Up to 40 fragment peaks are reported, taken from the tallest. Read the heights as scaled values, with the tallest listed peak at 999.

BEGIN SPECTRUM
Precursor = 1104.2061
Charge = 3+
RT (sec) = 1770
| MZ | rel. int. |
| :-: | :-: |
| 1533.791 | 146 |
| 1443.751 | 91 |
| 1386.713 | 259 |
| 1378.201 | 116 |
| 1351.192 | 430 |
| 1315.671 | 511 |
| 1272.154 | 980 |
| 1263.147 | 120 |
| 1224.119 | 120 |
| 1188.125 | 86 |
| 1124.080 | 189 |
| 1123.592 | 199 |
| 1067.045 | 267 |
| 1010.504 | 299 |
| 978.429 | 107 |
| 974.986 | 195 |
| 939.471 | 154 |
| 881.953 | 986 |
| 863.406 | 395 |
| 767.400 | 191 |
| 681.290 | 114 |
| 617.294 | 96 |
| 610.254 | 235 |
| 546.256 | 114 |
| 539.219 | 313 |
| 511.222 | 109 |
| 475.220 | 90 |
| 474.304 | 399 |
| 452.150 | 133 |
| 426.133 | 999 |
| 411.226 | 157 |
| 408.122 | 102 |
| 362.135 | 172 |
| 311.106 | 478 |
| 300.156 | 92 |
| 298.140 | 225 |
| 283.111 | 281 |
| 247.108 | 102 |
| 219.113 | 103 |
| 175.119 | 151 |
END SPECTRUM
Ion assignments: 175.12 = y1 | 474.30 = y4 | 863.41 = y7 | 978.43 = y8 | 1533.79 = y11 | 767.40 = y11²⁺ | 881.95 = y14²⁺ | 939.47 = y15²⁺ | 974.99 = y16²⁺ | 1010.50 = y17²⁺ | 1067.05 = y18²⁺ | 1123.59 = y19²⁺ | 1272.15 = y22²⁺ | 1315.67 = y23²⁺ | 1351.19 = y24²⁺ | 1386.71 = y25²⁺ | 311.11 = b2 | 426.13 = b3 | 539.22 = b4 | 610.25 = b5 | 681.29 = b6 | 1263.15 = y22-H2O²⁺ | 1378.20 = y25-NH3²⁺ | 247.11 = b2-CH4SO | 362.14 = b3-CH4SO | 408.12 = b3-H2O | 475.22 = b4-CH4SO | 546.26 = b5-CH4SO | 617.29 = b6-CH4SO | 283.11 = a2 | 511.22 = a4 | 298.14 = internal PAE | 300.16 = internal DLA | 411.23 = internal PAEI
Best match: M[Oxidation]YDLAASPAEILAADGATPTK[TMT6plex]DNC[Carbamidomethyl]DSVIR - confident
Mods: oxidation on M1, a TMT 6/10/11-plex tag on K21 and carbamidomethylation on C24
Elemental formula: C137[13C]4H229N36[15N]O50S2
Theoretical neutral mass: 3309.6060 Da
Error: -2.9 ppm
Intensity explained: 93%
Bond coverage: 17 of 28
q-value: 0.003
Measured neutral mass: 3309.596 Da
Residues the ladder does not order: M1-Y2, P8-E10, G16-T18, P19-K21, N23-D25, S26-I28

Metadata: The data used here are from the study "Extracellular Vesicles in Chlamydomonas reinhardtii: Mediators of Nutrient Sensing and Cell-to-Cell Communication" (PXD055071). Sample species: Chlamydomonas reinhardtii. Sample details: material: extracellular vesicles from culture medium. Protein cleavage by trypsin. Which instrument and fragmentation? Orbitrap Fusion and HCD.